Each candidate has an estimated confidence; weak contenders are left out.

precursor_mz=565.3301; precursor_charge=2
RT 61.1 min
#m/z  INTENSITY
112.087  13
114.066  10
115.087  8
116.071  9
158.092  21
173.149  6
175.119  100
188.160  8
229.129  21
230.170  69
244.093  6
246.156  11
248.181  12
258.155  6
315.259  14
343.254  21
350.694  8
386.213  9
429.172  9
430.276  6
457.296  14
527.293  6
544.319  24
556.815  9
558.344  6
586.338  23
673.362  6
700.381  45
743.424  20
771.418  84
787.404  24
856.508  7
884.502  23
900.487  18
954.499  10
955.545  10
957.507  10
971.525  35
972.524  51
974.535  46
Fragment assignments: {"R-NH3 immonium": 112.087, "y1-NH3": 158.092, "y1": 175.119, "y2-NH3": 229.129, "cleaved tag": 230.170, "internal NE": 244.093, "y2": 246.156, "a1": 315.259, "b1": 343.254, "internal NENA": 429.172, "y4": 430.276, "b2": 457.296, "y5-NH3": 527.293, "y5": 544.319, "precursor-NH3++": 556.815, "a3": 558.344, "b3": 586.338, "y6": 673.362, "b4": 700.381, "a5": 743.424, "b5": 771.418, "y7": 787.404, "a6": 856.508, "b6": 884.502, "b7": 955.545}
Candidate: (+229.16)-LNENAIAR
Est. probability: 99%
Alternatives: n/a
Mass error: +0.2 ppm | Backbone bonds with an ion: 7 of 7 | Protein match: Tripartite motif-containing protein 16 (Trim16, Q99PP9) | Residues the ladder does not order: none

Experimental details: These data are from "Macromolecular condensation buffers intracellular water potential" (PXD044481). Sample from Mus musculus. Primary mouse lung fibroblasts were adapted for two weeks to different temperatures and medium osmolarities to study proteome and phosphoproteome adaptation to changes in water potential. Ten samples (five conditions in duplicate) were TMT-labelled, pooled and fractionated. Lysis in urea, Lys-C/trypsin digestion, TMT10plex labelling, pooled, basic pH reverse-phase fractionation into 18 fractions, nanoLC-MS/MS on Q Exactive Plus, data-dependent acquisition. Conditions of this sample: material: primary lung fibroblasts; tmt channels: control, hypoosmotic, hyperosmotic, low temperature, high temperature (duplicates) mixed in one run. Proteins were digested with trypsin. Fragmentation = HCD.